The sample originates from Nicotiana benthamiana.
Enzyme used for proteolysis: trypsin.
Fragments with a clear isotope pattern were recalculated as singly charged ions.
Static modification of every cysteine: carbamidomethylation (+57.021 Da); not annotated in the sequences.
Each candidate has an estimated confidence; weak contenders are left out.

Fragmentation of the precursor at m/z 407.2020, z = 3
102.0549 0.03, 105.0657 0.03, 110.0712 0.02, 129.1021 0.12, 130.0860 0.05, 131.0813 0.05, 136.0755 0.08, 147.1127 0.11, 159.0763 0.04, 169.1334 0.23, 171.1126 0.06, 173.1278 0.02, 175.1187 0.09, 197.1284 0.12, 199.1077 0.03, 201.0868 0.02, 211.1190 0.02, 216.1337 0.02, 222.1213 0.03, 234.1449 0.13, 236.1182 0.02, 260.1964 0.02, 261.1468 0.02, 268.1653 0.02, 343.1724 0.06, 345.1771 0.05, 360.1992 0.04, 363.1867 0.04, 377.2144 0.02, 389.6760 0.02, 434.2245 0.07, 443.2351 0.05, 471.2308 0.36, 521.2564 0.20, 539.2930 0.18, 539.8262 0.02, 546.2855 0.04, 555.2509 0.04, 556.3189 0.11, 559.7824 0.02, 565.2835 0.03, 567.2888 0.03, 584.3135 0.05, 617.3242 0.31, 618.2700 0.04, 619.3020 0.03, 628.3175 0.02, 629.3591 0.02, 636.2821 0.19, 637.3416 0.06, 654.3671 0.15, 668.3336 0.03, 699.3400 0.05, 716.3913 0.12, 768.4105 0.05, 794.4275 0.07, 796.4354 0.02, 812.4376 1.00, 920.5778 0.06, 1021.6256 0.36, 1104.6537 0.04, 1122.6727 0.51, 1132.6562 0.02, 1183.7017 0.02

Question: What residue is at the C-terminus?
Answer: Lysine [K].

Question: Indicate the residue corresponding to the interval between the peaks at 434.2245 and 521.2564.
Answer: Observed difference: 87.0319. Matching residue: serine (S). Residue mass: 87.0320.

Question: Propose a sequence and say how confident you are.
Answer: ARDQLDSAESK
Match confidence: very high, 99%

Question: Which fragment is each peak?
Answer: 102.0549 -> imm. E | 129.1021 -> y(1)-H2O+ | 130.0860 -> y(1)-NH3+ | 147.1127 -> y(1)+ | 211.1190 -> b(2)-NH3+ | 216.1337 -> y(2)-H2O+ | 234.1449 -> y(2)+ | 236.1182 -> b(4)++ | 343.1724 -> b(3)+ | 345.1771 -> y(3)-H2O+ | 363.1867 -> y(3)+ | 434.2245 -> y(4)+ | 443.2351 -> a(4)+ | 471.2308 -> b(4)+ | 521.2564 -> y(5)+ | 556.3189 -> a(5)+ | 567.2888 -> b(5)-NH3+ | 584.3135 -> b(5)+ | 618.2700 -> y(6)-H2O+ | 636.2821 -> y(6)+ | 699.3400 -> b(6)+